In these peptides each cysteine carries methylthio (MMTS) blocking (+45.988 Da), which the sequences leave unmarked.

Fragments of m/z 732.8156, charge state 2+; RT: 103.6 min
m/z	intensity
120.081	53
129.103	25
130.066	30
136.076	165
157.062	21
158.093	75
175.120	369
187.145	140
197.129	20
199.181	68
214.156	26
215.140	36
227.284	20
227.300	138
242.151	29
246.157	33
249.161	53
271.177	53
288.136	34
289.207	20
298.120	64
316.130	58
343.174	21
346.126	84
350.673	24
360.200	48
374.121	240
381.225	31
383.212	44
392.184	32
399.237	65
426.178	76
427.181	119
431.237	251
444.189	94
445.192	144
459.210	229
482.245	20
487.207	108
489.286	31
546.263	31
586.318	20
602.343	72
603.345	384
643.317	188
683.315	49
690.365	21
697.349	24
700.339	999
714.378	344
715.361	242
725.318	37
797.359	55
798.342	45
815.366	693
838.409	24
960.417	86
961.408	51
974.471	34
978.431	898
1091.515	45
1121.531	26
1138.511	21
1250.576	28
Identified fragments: [(175.120, "y(1)+"), (246.157, "y(2)+"), (360.200, "y(3)+"), (431.237, "y(4)+"), (546.263, "y(5)+"), (643.317, "y(6)+"), (700.339, "y(7)+"), (350.673, "y(7)++"), (815.366, "y(8)+"), (978.431, "y(9)+"), (1091.515, "y(10)+"), (374.121, "b(3)+"), (487.207, "b(4)+"), (158.093, "y(1)-NH3+"), (343.174, "y(3)-NH3+"), (683.315, "y(7)-NH3+"), (797.359, "y(8)-H2O+"), (798.342, "y(8)-NH3+"), (960.417, "y(9)-H2O+"), (961.408, "y(9)-NH3+"), (346.126, "a(3)+"), (459.210, "a(4)+"), (392.184, "internal-IYD"), (136.076, "immonium Y")]
Candidate: [-17.0265]-QCLIYDGPDANAR
How sure: firm, 99%
Modified residues: cyclisation to pyroglutamate on the N-terminus | Chemical formula: C61H93N17O21S2 | Share of listed intensity explained: 63% | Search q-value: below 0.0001 | Observed mass: 1463.617 Da | Residues whose order the peaks leave open: Q1-L3

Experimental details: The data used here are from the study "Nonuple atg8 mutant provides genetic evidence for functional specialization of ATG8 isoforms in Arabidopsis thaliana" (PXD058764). Sample source (organism): Arabidopsis thaliana. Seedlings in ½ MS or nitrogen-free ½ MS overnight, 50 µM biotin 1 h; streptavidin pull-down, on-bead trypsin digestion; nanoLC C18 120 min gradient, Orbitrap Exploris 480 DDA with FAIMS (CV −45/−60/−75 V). Sample conditions: strain: Col-0; material: seedlings, 7-day-old; extract: streptavidin pull-down of biotinylated proteins, on-bead trypsin digest. Proteins were cut into peptides with trypsin. Mass spectrometer: Orbitrap Exploris 480. Fragmentation method: HCD.